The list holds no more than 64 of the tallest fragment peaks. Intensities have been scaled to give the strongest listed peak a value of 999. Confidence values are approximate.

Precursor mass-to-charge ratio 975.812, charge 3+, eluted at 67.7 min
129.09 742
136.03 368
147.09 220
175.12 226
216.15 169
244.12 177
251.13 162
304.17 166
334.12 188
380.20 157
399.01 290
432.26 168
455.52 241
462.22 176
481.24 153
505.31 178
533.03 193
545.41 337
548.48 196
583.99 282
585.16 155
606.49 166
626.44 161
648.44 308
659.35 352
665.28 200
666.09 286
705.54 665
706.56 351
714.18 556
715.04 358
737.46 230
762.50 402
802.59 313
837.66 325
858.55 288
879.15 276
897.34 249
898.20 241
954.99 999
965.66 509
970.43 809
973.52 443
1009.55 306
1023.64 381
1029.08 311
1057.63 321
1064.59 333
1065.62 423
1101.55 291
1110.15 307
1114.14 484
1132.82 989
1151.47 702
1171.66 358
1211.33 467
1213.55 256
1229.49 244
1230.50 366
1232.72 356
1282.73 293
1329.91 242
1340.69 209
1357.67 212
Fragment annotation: 147.09 = y(1) +K, 545.41 = y(5), 802.59 = y(7) +KE, 965.66 = y(8) +Y, 1064.59 = y(9) +V, 533.03 = y(9) 2+, 606.49 = y(10) 2+ +F, 1340.69 = y(11) +E, 1151.47 = y(19) 2+, 1230.50 = y(21) 2+ +GT, 304.17 = b(3) +VGF, 1213.55 = b(11), 665.28 = b(12) 2+ +D, 129.09 = a(2) or y(1)-H2O, 136.03 = imm(Y)
Potential peptides:
* VGFYGTRFGDLDEQEFVYKEPSITK (confidence 99%)
Molecular formula: C135H197N31O42 | Monoisotopic mass: 2924.4232 Da | Share of listed intensity explained: 24% | Cleavages seen: 12 of 24 | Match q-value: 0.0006 | Measured neutral mass: 2924.414 Da | Order taken from the database: V1-F3, G5-T6, R7-L11, E13-Q14, K19-E20, P21-T24

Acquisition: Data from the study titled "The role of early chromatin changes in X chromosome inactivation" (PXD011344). The sample analysed here came from Mus musculus. Proteolytic enzyme: trypsin. Instrument = Orbitrap Fusion; fragmentation = HCD. Low-resolution MS/MS; allow 0.5 m/z on fragment masses.